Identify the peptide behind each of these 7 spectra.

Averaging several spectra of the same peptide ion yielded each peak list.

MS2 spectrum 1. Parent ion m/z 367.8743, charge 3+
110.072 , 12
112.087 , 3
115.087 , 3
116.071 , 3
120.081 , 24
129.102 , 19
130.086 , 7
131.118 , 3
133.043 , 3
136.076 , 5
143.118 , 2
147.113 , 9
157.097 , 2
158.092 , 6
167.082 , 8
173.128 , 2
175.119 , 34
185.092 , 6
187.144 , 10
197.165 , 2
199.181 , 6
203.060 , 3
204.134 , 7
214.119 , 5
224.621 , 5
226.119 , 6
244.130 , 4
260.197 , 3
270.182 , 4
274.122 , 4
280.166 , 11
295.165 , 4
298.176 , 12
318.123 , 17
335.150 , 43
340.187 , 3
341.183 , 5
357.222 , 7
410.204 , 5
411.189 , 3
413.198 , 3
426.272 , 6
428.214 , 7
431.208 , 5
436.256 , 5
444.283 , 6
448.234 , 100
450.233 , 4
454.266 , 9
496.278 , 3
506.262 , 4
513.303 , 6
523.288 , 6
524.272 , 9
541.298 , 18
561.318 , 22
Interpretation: DKPSLIIC[+57.0215]R 0.99
Order not fixed by the main ion series: D1-K2
Identified fragments: R-NH3 immonium 112.09 | C(cam) immonium 133.04 | internal PS-CO 157.10 | y1-NH3 158.09 | internal PS-H2O 167.08 | y1 175.12 | internal PS 185.09 | y3 2+ 224.62 | b2-H2O 226.12 | b2 244.13 | internal IC[+57.0215] 274.12 | internal PSL-H2O 280.17 | internal PSL 298.18 | y2-NH3 318.12 | y2 335.15 | b3 341.18 | b4-H2O 410.20 | b4-NH3 411.19 | internal KPSL 426.27 | b4 428.21 | y3-NH3 431.21 | y3 448.23 | a5 513.30 | b5-H2O 523.29 | b5-NH3 524.27 | b5 541.30 | y4 561.32

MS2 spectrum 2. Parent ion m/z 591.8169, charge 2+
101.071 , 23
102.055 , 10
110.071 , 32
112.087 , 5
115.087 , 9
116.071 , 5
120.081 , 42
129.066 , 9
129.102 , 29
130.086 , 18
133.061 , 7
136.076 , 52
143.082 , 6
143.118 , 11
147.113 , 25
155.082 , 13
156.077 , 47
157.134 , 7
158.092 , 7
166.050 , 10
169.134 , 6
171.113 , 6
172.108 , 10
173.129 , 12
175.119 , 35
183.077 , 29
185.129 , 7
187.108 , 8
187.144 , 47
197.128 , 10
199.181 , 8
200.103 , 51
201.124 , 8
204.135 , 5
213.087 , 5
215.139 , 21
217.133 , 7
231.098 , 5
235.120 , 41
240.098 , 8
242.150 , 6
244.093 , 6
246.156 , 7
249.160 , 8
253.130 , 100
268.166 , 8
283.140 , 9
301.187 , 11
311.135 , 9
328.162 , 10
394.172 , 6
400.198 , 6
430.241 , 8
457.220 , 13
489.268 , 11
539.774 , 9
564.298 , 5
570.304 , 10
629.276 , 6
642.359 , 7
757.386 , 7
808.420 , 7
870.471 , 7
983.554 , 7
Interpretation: AQQATLLGFPH 0.99
Order not fixed by the main ion series: A1-Q2, A4-L6
Identified fragments: Q immonium 101.07 | H immonium 110.07 | F immonium 120.08 | y1 156.08 | a2 172.11 | b2-NH3 183.08 | b2 200.10 | y2-H2O 235.12 | y2 253.13 | b3-NH3 311.14 | b3 328.16 | y3 400.20 | y4 457.22 | y5 570.30

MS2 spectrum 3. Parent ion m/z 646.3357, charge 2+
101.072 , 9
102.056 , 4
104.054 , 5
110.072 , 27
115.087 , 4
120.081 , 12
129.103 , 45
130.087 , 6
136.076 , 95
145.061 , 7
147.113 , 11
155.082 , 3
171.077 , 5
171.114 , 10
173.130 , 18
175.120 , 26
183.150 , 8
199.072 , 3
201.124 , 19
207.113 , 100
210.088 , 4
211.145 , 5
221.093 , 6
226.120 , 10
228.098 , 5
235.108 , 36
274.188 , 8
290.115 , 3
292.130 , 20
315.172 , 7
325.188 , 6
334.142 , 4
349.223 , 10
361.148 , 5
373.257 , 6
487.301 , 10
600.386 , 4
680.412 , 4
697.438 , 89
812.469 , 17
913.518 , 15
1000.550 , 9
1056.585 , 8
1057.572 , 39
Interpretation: AYGSTN[+0.9840]PINVVR 0.99
Order not fixed by the main ion series: A1-Y2
Identified fragments: Y immonium 136.08 | internal GS 145.06 | y1 175.12 | internal PI-CO 183.15 | a2 207.11 | internal PI 211.15 | internal YG 221.09 | b2 235.11 | y2 274.19 | b3 292.13 | internal PIN 325.19 | y6 2+ 349.22 | b4-H2O 361.15 | y3 373.26 | y4 487.30 | y5 600.39 | y6-NH3 680.41 | y6 697.44 | y7 812.47 | y8 913.52 | y9 1000.55 | y10 1057.57

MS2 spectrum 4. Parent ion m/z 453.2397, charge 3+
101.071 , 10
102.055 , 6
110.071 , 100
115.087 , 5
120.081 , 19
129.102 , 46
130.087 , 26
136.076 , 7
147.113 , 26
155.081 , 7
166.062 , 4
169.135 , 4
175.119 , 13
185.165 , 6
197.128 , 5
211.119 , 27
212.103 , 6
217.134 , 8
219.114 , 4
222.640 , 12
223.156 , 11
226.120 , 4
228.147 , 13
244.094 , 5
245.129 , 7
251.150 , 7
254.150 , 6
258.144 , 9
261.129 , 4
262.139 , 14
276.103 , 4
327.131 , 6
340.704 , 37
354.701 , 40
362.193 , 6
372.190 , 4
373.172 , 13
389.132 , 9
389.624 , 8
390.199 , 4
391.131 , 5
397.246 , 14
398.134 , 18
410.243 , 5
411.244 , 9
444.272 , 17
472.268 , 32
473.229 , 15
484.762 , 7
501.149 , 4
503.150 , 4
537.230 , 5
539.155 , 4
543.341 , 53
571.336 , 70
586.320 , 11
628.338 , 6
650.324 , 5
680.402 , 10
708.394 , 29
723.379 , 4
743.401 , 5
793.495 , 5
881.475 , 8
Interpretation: ARPFVHIM[+15.9949]QDK 0.99
Order not fixed by the main ion series: A1-R2, P3-F4
Identified fragments: Q immonium 101.07 | H immonium 110.07 | F immonium 120.08 | y1-H2O 129.10 | y1-NH3 130.09 | y1 147.11 | b2-NH3 211.12 | internal PF-CO 217.13 | internal HI-CO 223.16 | b2 228.15 | internal QD 244.09 | internal PF 245.13 | internal HI 251.15 | internal IM[+15.9949] 261.13 | y2 262.14 | internal M[+15.9949]Q 276.10 | b6 2+ 354.70 | y3-H2O 372.19 | y3-NH3 373.17 | y3 390.20 | internal M[+15.9949]QD 391.13 | b7 2+ 411.24 | a4 444.27 | b4 472.27 | y4-CH4SO 473.23 | b8 2+ 484.76 | y4 537.23 | a5 543.34 | b5 571.34 | y5-CH4SO 586.32 | y5 650.32 | a6 680.40 | b6 708.39 | y6-CH4SO 723.38

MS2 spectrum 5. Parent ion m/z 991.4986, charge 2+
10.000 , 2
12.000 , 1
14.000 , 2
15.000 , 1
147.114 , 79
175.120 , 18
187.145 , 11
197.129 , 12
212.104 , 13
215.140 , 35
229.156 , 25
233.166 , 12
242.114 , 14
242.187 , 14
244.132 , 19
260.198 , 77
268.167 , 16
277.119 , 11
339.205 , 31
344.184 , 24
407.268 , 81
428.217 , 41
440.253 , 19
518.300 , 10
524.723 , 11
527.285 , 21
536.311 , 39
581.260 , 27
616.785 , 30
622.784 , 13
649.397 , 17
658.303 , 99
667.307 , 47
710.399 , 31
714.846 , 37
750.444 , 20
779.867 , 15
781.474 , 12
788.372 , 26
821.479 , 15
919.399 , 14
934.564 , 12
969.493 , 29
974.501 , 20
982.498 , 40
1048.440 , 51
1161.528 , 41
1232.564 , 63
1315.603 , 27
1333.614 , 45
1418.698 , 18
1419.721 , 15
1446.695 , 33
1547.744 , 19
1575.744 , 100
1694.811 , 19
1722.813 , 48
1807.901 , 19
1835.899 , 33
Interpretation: ASTMGDREAELATLEFLK 0.99
Order not fixed by the main ion series: A1-D6, R7-A9
Identified fragments: y1 147.11 | internal TL-CO 187.15 | internal TL-H2O 197.13 | internal TL 215.14 | b3-H2O 242.11 | y2-H2O 242.19 | y2 260.20 | internal EF 277.12 | internal TLE 344.18 | y3 407.27 | y4-H2O 518.30 | b10 2+ 524.72 | y4 536.31 | b11 2+ 581.26 | b12 2+ 616.79 | y5 649.40 | b13-H2O 2+ 658.30 | b13 2+ 667.31 | y12 2+ 710.40 | b14-H2O 2+ 714.85 | y6 750.44 | b15-NH3 2+ 779.87 | b15 2+ 788.37 | y7 821.48 | b9 919.40 | y8 934.56 | parent-H2O 2+ 982.50 | b10 1048.44 | b11 1161.53 | b12 1232.56 | b13-H2O 1315.60 | b13 1333.61 | a14 1418.70 | a14 13C 1419.72 | b14 1446.70 | a15 1547.74 | b15 1575.74 | a16 1694.81 | b16 1722.81 | a17 1807.90 | b17 1835.90

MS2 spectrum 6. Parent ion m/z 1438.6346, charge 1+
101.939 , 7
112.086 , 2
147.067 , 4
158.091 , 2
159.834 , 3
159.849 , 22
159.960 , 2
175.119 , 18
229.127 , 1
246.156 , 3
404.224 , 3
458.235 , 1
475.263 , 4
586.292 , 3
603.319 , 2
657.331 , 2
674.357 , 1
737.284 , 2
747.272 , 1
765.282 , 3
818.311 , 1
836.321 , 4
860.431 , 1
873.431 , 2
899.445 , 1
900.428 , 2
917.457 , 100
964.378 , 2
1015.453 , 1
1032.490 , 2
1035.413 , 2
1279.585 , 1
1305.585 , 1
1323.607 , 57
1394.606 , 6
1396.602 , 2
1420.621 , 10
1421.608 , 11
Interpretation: DGYADGWAQAGTAR 0.99
Order not fixed by the main ion series: G2-A4, G11-T12
Identified fragments: R-NH3 immonium 112.09 | y1 175.12 | y2 246.16 | y4 404.22 | y5 475.26 | y6 603.32 | y7-NH3 657.33 | y7 674.36 | a7 737.28 | b7-H2O 747.27 | b7 765.28 | b8-H2O 818.31 | b8 836.32 | y8 860.43 | y9-H2O 899.45 | y9-NH3 900.43 | y9 917.46 | b9 964.38 | y10-NH3 1015.45 | y10 1032.49 | b10 1035.41 | y13-H2O 1305.59 | y13 1323.61 | parent-H2O 1420.62 | parent-NH3 1421.61

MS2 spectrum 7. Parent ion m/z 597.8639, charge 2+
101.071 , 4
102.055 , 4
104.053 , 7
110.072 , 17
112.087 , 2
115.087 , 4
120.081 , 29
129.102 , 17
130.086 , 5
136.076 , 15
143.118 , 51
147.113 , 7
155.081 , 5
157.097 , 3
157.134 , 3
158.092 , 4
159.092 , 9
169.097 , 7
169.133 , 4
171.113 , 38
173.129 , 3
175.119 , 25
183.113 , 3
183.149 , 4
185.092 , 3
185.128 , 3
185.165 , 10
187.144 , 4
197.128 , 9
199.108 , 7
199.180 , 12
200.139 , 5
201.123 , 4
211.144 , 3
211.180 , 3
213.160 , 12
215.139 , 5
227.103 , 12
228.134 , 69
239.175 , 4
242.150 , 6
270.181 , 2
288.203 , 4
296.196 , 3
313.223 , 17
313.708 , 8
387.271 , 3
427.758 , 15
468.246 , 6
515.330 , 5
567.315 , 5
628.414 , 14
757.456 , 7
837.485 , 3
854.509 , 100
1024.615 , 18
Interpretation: AVGLPEIQVIR 0.99
Order not fixed by the main ion series: A1-V2
Identified fragments: Q immonium 101.07 | E immonium 102.06 | R-NH3 immonium 112.09 | internal VG-CO 129.10 | a2 143.12 | internal VG 157.10 | y1-NH3 158.09 | b2 171.11 | y1 175.12 | internal LP-CO 183.15 | internal VI-CO 185.17 | internal PE-CO 199.11 | a3 200.14 | internal LP 211.14 | internal VI 213.16 | internal PE 227.10 | b3 228.13 | internal IQ 242.15 | internal VGL 270.18 | y2 288.20 | y3 387.27 | y7 2+ 427.76 | internal PEIQ 468.25 | y4 515.33 | b6 567.32 | y5 628.41 | y6 757.46 | y7-NH3 837.49 | y7 854.51 | y9 1024.62

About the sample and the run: Origin (species): Escherichia coli. Tandem mass spectra were obtained by HCD.